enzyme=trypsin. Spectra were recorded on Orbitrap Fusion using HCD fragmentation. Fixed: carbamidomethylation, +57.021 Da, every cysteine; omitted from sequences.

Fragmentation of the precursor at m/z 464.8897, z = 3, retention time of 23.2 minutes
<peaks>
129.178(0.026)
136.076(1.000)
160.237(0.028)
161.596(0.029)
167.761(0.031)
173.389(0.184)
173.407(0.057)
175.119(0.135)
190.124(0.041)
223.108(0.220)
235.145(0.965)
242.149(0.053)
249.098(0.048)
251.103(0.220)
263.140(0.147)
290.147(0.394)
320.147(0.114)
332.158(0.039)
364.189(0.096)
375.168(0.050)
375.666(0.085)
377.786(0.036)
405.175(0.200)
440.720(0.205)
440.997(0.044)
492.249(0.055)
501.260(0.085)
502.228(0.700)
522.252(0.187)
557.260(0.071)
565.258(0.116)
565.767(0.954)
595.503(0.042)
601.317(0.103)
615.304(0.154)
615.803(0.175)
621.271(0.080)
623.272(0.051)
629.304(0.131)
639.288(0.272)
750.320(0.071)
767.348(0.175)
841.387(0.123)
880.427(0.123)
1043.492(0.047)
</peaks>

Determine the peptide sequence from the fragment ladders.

Converting the precursor at m/z 464.8897 (3+) to neutral mass gives 1391.647 Da.

y ladder, starting at 19.018 for water plus a proton, read from the C-terminus:
y1 175.119: +156.101 = R
y2 290.147: +115.028 = D
y3 405.175: +115.028 = maybe D
y4 502.228: +97.053 = P
y5 639.288: +137.060 = H
y6 767.348: +128.060 = Q
y7 880.427: +113.079 = L/I
y8 1043.492: +163.065 = Y
Beyond the last y ion, up to the whole peptide (MH+): 349.16 = a gap that may be W + Y (this step gives no order)

The steps fix <gap 349.16>YLQHP<gap 115.028>DR, where a mass stands for residues that they leave open. L = Leu or Ile.

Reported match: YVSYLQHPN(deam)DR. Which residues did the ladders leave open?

YVS weighs 349.164, for the gap of 349.16.
N(deam) weighs 115.027, for the gap of 115.028.
Calculated mass 1391.647 Da; observed 1391.647 Da.

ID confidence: 99%
Peak assignments:
m/z 136.076: imm Y
m/z 175.119: y1
m/z 223.108: int(SY-CO)
m/z 235.145: a2
m/z 242.149: int(LQ)
m/z 251.103: int(SY)
m/z 263.140: b2
m/z 290.147: y2
m/z 320.147: y5 2+
m/z 332.158: b3-H2O
m/z 364.189: int(SYL)
m/z 375.168: y6-H2O 2+
m/z 375.666: y6-NH3 2+
m/z 405.175: y3
m/z 440.720: y7 2+
m/z 492.249: int(SYLQ)
m/z 502.228: y4
m/z 522.252: y8 2+
m/z 557.260: y9-NH3 2+
m/z 565.767: y9 2+
m/z 615.304: y10 2+
m/z 615.803: y10 2+ isotope
m/z 621.271: y5-H2O
m/z 639.288: y5
m/z 750.320: y6-NH3
m/z 767.348: y6
m/z 880.427: y7
m/z 1043.492: y8